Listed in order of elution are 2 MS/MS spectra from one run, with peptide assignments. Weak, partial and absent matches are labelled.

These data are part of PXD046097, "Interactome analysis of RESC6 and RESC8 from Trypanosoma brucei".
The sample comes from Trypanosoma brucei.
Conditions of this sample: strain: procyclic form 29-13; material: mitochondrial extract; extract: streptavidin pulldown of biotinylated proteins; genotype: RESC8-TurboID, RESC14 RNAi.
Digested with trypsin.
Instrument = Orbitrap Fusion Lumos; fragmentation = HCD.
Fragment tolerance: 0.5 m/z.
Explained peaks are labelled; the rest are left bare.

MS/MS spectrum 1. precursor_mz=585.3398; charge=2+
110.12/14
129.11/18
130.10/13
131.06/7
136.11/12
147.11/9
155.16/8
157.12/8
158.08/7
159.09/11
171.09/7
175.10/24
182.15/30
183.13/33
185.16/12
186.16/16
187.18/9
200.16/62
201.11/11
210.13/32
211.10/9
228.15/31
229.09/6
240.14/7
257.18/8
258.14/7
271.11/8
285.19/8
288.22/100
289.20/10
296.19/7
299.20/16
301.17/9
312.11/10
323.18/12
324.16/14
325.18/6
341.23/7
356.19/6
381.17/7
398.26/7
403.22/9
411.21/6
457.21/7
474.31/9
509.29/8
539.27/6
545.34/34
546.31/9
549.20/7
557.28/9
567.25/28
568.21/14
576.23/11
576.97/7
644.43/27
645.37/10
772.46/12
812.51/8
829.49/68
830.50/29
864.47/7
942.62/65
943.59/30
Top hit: none found
Observed mass: 1168.665 Da

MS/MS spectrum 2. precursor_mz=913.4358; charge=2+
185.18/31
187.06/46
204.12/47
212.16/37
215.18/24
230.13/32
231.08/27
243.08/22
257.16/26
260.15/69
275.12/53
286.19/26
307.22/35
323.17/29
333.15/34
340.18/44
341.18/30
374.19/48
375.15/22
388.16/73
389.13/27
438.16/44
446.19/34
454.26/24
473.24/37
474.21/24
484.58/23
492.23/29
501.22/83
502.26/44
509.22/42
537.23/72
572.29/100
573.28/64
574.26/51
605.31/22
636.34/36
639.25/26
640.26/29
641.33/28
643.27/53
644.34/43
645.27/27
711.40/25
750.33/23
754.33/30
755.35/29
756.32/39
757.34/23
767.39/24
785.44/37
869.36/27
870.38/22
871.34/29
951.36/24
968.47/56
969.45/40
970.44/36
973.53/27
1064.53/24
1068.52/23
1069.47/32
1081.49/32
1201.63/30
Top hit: no confident match
Observed mass: 1824.857 Da